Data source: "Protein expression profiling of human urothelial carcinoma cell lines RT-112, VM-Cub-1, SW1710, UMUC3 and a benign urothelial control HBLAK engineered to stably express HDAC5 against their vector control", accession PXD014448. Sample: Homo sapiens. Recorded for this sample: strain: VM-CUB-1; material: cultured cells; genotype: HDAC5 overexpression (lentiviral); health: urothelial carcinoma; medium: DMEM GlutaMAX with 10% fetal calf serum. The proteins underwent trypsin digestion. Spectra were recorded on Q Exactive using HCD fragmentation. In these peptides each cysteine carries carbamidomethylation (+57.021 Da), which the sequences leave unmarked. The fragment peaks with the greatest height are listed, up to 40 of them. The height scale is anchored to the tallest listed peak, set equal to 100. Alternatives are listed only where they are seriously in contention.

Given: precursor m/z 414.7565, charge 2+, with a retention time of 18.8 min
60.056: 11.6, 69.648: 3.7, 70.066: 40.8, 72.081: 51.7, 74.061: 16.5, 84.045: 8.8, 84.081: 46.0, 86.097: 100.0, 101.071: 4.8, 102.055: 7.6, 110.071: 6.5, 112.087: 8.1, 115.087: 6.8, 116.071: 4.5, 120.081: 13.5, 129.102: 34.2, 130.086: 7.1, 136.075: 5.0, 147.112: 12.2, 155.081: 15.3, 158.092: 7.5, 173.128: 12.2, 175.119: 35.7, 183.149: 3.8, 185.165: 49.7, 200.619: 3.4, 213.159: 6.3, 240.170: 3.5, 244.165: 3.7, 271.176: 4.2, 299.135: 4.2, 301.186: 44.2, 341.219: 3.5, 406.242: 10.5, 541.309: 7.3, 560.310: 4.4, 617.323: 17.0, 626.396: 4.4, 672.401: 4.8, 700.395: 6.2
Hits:
1) RSSPLLR [0.85]
PTMs: none
Chemical formula: C35H65N13O10
Calculated monoisotopic mass: 827.4977 Da
Precursor error: +0.9 ppm
Matched intensity: 34%
Measured neutral mass: 827.498 Da
Residues whose order the peaks leave open: S2-L5
Fragment ions: 175.119 = y1; 672.401 = y6; 541.309 = b5; 158.092 = y1-NH3; 271.176 = y2-NH3; 406.242 = precursor-NH3++; 70.066 = imm. P; 86.097 = imm. L/I; 112.087 = imm. R-NH3